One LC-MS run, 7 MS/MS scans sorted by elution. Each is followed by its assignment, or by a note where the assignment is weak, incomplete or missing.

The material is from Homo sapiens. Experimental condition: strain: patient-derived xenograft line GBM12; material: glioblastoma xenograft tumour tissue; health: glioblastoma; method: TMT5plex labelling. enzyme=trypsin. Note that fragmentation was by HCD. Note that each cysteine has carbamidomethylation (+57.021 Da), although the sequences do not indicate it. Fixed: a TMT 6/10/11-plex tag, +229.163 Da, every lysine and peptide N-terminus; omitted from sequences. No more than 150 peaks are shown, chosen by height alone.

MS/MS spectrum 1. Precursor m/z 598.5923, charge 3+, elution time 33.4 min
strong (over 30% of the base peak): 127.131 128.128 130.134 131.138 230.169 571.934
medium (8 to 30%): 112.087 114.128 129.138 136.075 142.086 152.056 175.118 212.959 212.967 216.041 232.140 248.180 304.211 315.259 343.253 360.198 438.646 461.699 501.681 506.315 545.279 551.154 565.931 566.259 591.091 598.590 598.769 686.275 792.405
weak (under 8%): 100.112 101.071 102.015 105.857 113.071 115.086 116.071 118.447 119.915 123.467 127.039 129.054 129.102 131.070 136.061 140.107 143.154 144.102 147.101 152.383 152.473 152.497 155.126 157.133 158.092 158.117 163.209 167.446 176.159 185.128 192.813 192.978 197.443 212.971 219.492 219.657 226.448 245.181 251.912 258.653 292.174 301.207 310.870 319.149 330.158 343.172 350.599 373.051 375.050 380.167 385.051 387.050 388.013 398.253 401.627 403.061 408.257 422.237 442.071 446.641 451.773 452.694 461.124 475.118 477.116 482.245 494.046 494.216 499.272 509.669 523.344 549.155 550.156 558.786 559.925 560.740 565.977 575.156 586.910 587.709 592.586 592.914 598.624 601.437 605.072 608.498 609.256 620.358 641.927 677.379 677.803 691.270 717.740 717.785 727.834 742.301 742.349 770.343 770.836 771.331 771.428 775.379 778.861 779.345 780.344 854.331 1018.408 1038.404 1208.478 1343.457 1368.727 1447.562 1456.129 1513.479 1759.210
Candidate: IYNGDY[Phospho]Y[Phospho]RQGR (very high, 99%)
Stretches of unproven order: none
Peak labels: 131.14 -> reporter ion | 127.13 -> reporter ion | 128.13 -> reporter ion | 130.13 -> reporter ion | 230.17 -> whole tag | 598.59 -> parent^3+ | 216.04 -> imm(Y(ph)) | 136.08 -> imm(Y) | 565.93 -> parent-H3PO4^3+ | 792.41 -> b5 | 129.14 -> reporter ion | 175.12 -> y1 | 343.25 -> b1 | 506.32 -> b2 | 501.68 -> y6^2+ | 232.14 -> y2 | 360.20 -> y3 | 315.26 -> a1 | 112.09 -> imm(R-NH3) | 620.36 -> b3 | 592.59 -> parent-H2O^3+ | 775.38 -> b5-NH3 | 158.09 -> y1-NH3 | 587.71 -> y8^2+ | 380.17 -> y5^2+ | 258.65 -> y4^2+ | 742.30 -> y5-NH3 | 677.38 -> b4 | 343.17 -> y3-NH3 | 717.79 -> b8^2+ | 499.27 -> y4-NH3 | 1018.41 -> b6-NH3 | 101.07 -> imm(Q) | 717.74 -> y10-NH3^2+

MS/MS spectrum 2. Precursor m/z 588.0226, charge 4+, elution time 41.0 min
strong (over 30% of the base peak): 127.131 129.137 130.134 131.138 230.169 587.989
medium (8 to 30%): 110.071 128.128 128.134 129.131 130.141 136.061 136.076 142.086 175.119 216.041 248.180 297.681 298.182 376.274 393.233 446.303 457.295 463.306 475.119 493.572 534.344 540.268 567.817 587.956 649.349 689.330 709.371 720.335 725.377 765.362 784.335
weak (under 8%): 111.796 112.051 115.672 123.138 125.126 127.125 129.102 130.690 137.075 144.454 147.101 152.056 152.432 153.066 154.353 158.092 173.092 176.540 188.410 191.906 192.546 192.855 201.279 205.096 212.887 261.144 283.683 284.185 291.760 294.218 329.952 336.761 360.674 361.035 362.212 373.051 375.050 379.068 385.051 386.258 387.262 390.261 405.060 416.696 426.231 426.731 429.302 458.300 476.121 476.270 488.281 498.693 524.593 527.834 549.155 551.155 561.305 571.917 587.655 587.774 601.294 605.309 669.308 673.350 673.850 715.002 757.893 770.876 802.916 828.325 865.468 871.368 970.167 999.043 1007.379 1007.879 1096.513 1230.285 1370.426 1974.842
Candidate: YM[Oxidation]EDSTY[Phospho]Y[Phospho]KASK (moderate, 80%); or YM[Oxidation]EDST[Phospho]YY[Phospho]KASK (very low, 10%); or YM[Oxidation]EDST[Phospho]Y[Phospho]YKASK (very low, 5%)
Peak labels (best match): 130.13 -> reporter ion | 230.17 -> whole tag | 131.14 -> reporter ion | 129.14 -> reporter ion | 127.13 -> reporter ion | 128.13 -> reporter ion | 446.30 -> y4^2+ | 216.04 -> imm(Y(ph)) | 720.34 -> b4-CH4SO | 463.31 -> y2 | 567.82 -> y5^2+ | 393.23 -> b1 | 784.34 -> b4 | 376.27 -> y1 | 534.34 -> y3 | 689.33 -> y6^2+ | 136.08 -> imm(Y) | 130.14 -> reporter ion | 128.13 -> reporter ion | 540.27 -> b2 | 129.13 -> reporter ion | 493.57 -> y7^3+ | 605.31 -> b3-CH4SO | 127.13 -> reporter ion | 476.27 -> b2-CH4SO | 871.37 -> b5 | 669.31 -> b3

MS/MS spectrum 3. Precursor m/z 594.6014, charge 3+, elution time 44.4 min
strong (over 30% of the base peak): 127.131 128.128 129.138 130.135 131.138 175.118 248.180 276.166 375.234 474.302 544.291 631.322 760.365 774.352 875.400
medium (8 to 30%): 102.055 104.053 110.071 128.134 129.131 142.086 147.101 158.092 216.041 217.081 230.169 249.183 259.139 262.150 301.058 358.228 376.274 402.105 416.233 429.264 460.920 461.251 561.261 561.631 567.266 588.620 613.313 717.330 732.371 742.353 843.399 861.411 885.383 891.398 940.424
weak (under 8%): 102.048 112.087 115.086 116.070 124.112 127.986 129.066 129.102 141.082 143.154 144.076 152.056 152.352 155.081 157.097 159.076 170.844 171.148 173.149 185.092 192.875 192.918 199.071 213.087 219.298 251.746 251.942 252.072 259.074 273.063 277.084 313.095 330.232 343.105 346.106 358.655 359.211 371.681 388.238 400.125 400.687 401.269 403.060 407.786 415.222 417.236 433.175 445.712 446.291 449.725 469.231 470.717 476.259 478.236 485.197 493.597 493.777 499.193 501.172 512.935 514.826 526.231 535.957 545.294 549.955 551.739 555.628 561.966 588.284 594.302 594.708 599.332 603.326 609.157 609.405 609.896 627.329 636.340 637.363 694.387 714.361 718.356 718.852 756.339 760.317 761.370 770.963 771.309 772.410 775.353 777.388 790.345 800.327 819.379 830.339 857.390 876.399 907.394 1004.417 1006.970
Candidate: QADSEM[Oxidation]TGY[Phospho]VVTR (very high, 99%)
Stretches of unproven order: none
Peak labels: 544.29 -> b3 | 760.37 -> b5 | 774.35 -> y6 | 131.14 -> reporter ion | 127.13 -> reporter ion | 130.14 -> reporter ion | 175.12 -> y1 | 631.32 -> b4 | 129.14 -> reporter ion | 128.13 -> reporter ion | 474.30 -> y4 | 875.40 -> y7 | 276.17 -> y2 | 375.23 -> y3 | 230.17 -> whole tag | 102.06 -> imm(E) | 717.33 -> y5 | 216.04 -> imm(Y(ph)) | 732.37 -> a5 | 429.26 -> b2 | 613.31 -> b4-H2O | 358.23 -> b1 | 104.05 -> imm(M) | 301.06 -> int(GY[Phospho]) | 402.11 -> int(TGY[Phospho]) | 217.08 -> int(SE) | 742.35 -> b5-H2O | 843.40 -> b6-CH4SO | 259.14 -> y2-NH3 | 158.09 -> y1-NH3 | 128.13 -> reporter ion | 129.13 -> reporter ion | 891.40 -> parent^2+ | 401.27 -> a2 | 400.13 -> int(GY[Phospho]V) | 545.29 -> b3 iso1 | 857.39 -> y7-H2O | 159.08 -> int(TG) | 603.33 -> a4 | 199.07 -> int(SE-H2O) | 330.23 -> a1 | 112.09 -> imm(R-NH3) | 775.35 -> y6 iso1 | 273.06 -> int(GY[Phospho]-CO) | 907.39 -> b6 | 1004.42 -> y8-H2O | 761.37 -> b5 iso1 | 499.19 -> int(GY[Phospho]VV) | 259.07 -> int(EM[Oxidation]-H2O) | 343.11 -> int(Y[Phospho]V) | 876.40 -> y7 iso1 | 501.17 -> int(TGY[Phospho]V) | 277.08 -> int(EM[Oxidation]) | 756.34 -> y6-H2O

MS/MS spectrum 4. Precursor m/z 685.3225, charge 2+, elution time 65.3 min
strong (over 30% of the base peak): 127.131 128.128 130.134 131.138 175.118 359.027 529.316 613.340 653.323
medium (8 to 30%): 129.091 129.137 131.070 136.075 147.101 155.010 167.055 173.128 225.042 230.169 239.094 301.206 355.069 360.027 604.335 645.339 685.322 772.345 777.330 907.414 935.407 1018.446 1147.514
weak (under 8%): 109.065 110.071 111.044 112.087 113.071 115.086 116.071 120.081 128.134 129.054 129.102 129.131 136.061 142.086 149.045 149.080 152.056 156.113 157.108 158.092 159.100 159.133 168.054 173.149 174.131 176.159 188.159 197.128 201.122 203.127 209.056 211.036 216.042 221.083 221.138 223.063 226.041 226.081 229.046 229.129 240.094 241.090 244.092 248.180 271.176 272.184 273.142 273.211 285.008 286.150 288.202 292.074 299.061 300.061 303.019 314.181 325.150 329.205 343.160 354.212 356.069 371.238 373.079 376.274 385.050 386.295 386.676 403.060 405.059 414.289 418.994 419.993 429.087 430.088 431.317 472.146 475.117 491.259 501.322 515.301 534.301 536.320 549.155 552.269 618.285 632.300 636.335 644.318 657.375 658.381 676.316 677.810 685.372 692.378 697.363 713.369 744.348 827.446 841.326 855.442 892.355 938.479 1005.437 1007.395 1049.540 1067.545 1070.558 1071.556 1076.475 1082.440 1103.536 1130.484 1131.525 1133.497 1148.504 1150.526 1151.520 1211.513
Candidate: ALDY[Phospho]YM[Oxidation]LR (high, 95%)
Stretches of unproven order: none
Peak labels: 653.32 -> parent-CH4SO^2+ | 131.14 -> reporter ion | 128.13 -> reporter ion | 130.13 -> reporter ion | 529.32 -> b3 | 127.13 -> reporter ion | 175.12 -> y1 | 129.14 -> reporter ion | 230.17 -> whole tag | 907.41 -> a5 | 777.33 -> y5-CH4SO | 935.41 -> b5 | 136.08 -> imm(Y) | 772.35 -> b4 | 301.21 -> b1 | 1018.45 -> b6-CH4SO | 685.32 -> parent^2+ | 288.20 -> y2 | 273.21 -> a1 | 414.29 -> b2 | 1005.44 -> y7-CH4SO | 636.34 -> parent-H3PO4^2+ | 158.09 -> y1-NH3 | 112.09 -> imm(R-NH3) | 216.04 -> imm(Y(ph)) | 271.18 -> y2-NH3 | 1131.53 -> b7-CH4SO | 892.36 -> y6-CH4SO | 744.35 -> a4 | 676.32 -> parent-H2O^2+ | 371.24 -> y3-CH4SO | 386.30 -> a2 | 129.13 -> reporter ion | 501.32 -> a3 | 128.13 -> reporter ion | 534.30 -> y4-CH4SO | 841.33 -> y5 | 472.15 -> int(LDY[Phospho]) | 157.11 -> y1-H2O | 1082.44 -> b6

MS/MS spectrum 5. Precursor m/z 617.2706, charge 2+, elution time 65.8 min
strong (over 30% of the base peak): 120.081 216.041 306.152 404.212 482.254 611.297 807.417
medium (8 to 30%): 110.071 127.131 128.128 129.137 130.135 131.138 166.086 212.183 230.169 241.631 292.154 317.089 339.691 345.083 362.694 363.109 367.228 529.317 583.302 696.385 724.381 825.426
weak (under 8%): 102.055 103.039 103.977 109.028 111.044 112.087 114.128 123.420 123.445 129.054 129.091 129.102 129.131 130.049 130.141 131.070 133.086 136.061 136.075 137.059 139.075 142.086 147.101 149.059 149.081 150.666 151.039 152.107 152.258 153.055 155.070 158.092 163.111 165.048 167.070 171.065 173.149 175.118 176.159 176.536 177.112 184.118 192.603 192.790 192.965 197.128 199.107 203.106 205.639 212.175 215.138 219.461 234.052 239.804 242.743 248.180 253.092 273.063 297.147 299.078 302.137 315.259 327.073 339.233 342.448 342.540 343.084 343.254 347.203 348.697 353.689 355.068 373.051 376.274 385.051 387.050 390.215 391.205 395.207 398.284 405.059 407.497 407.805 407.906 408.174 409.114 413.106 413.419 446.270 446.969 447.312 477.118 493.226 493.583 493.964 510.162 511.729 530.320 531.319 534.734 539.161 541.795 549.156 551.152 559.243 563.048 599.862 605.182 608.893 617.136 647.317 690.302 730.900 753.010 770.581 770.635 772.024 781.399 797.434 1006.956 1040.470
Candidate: HDELTY[Phospho]F (very high, 99%)
Stretches of unproven order: none
Peak labels: 216.04 -> imm(Y(ph)) | 611.30 -> b3 | 482.25 -> b2 | 404.21 -> b5-H2O^2+ | 807.42 -> b5-H2O | 120.08 -> imm(F) | 724.38 -> b4 | 317.09 -> int(TY[Phospho]-CO) | 131.14 -> reporter ion | 230.17 -> whole tag | 345.08 -> int(TY[Phospho]) | 166.09 -> y1 | 367.23 -> b1 | 583.30 -> a3 | 127.13 -> reporter ion | 128.13 -> reporter ion | 362.69 -> b4^2+ | 696.39 -> a4 | 129.14 -> reporter ion | 130.14 -> reporter ion | 825.43 -> b5 | 110.07 -> imm(H) | 409.11 -> y2 | 136.08 -> imm(Y) | 797.43 -> a5 | 102.06 -> imm(E) | 197.13 -> int(LT-H2O) | 510.16 -> y3 | 327.07 -> int(TY[Phospho]-H2O) | 339.23 -> a1 | 130.14 -> reporter ion | 215.14 -> int(LT) | 534.73 -> b6^2+ | 129.13 -> reporter ion | 353.69 -> b4-H2O^2+

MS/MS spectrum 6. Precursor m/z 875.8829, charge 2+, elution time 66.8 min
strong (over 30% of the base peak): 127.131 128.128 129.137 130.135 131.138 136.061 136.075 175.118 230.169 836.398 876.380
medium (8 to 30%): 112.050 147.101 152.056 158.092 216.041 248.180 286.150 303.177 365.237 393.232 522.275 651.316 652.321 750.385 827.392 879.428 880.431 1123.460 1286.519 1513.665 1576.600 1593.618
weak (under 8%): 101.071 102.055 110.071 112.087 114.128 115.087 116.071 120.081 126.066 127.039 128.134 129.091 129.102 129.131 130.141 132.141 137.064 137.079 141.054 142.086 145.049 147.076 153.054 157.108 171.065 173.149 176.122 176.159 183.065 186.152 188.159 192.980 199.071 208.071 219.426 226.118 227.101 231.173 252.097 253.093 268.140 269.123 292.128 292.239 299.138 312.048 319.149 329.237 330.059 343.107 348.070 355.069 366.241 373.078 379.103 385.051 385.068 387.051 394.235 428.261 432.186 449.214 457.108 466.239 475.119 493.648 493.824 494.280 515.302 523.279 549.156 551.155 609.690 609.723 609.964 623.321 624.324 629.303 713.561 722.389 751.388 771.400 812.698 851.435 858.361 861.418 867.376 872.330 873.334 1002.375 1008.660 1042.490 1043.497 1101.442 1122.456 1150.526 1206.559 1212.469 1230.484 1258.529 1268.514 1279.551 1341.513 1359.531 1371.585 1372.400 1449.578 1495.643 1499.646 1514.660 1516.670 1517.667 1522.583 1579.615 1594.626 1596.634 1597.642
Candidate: YEEVEY[Phospho]YYQR (high, 95%)
Stretches of unproven order: none
Peak labels: 131.14 -> reporter ion | 130.14 -> reporter ion | 127.13 -> reporter ion | 128.13 -> reporter ion | 230.17 -> whole tag | 175.12 -> y1 | 136.08 -> imm(Y) | 129.14 -> reporter ion | 651.32 -> b3 | 880.43 -> b5 iso1 | 879.43 -> b5 | 393.23 -> b1 | 522.28 -> b2 | 216.04 -> imm(Y(ph)) | 652.32 -> b3 iso1 | 365.24 -> a1 | 750.39 -> b4 | 286.15 -> y2-NH3 | 303.18 -> y2 | 158.09 -> y1-NH3 | 751.39 -> b4 iso1 | 1122.46 -> b6 | 231.17 -> whole tag iso1 | 112.09 -> imm(R-NH3) | 466.24 -> y3 | 128.13 -> reporter ion | 129.13 -> reporter ion | 394.24 -> b1 iso1 | 494.28 -> a2 | 523.28 -> b2 iso1 | 157.11 -> y1-H2O | 137.08 -> imm(Y) iso1 | 623.32 -> a3 | 872.33 -> y5 | 624.32 -> a3 iso1 | 101.07 -> imm(Q) | 629.30 -> y4 | 873.33 -> y5 iso1 | 130.14 -> reporter ion | 132.14 -> reporter ion iso1 | 176.12 -> y1 iso1 | 722.39 -> a4 | 861.42 -> b5-H2O | 102.06 -> imm(E) | 449.21 -> y3-NH3 | 366.24 -> a1 iso1 | 851.44 -> a5

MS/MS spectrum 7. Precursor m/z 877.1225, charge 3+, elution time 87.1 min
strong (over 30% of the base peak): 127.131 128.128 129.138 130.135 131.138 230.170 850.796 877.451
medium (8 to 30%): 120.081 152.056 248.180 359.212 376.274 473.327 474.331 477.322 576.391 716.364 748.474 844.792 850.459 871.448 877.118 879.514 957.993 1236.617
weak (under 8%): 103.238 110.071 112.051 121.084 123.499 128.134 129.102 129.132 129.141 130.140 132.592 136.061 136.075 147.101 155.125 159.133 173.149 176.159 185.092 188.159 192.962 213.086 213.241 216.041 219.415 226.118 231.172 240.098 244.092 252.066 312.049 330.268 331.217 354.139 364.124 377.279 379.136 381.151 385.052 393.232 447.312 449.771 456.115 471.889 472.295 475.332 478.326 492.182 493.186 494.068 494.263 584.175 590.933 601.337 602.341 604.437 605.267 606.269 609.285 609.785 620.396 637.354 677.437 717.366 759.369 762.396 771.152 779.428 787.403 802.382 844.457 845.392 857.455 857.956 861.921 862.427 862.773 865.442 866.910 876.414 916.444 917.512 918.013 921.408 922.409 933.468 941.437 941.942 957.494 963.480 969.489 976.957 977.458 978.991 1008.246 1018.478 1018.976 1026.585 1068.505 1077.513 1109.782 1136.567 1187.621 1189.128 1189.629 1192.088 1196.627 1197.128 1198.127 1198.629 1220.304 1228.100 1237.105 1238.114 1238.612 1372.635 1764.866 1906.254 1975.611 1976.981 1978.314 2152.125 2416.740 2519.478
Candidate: EIEDAEKY[Phospho]SFMATVTK (very high, 99%)
Stretches of unproven order: Y8-S9
Peak labels: 131.14 -> reporter ion | 127.13 -> reporter ion | 128.13 -> reporter ion | 130.14 -> reporter ion | 230.17 -> whole tag | 129.14 -> reporter ion | 716.36 -> b4 | 376.27 -> y1 | 477.32 -> y2 | 877.12 -> parent^3+ | 359.21 -> b1 | 120.08 -> imm(F) | 871.45 -> parent-NH3^3+ | 748.47 -> y5 | 576.39 -> y3 | 879.51 -> y6 | 677.44 -> y4 | 1018.98 -> b13-NH3^2+ | 637.35 -> b7^2+ | 216.04 -> imm(Y(ph)) | 957.49 -> y12^2+ | 472.30 -> b2 | 977.46 -> b12^2+ iso1 | 857.96 -> y10^2+ iso1 | 717.37 -> b4 iso1 | 941.44 -> b11^2+ | 601.34 -> b3 | 941.94 -> b11^2+ iso1 | 128.13 -> reporter ion | 802.38 -> b9^2+ | 1018.48 -> b13-H2O^2+ | 129.13 -> reporter ion | 844.46 -> parent-H3PO4^3+ | 136.08 -> imm(Y) | 916.44 -> b6 | 331.22 -> a1 | 787.40 -> b5 | 377.28 -> y1 iso1 | 129.14 -> reporter ion | 1068.51 -> b14-NH3^2+ | 231.17 -> whole tag iso1 | 866.91 -> b10-H2O^2+ | 976.96 -> b12^2+ | 478.33 -> y2 iso1 | 602.34 -> b3 iso1 | 857.46 -> y10^2+ | 121.08 -> imm(F) iso1 | 1026.59 -> y7 | 130.14 -> reporter ion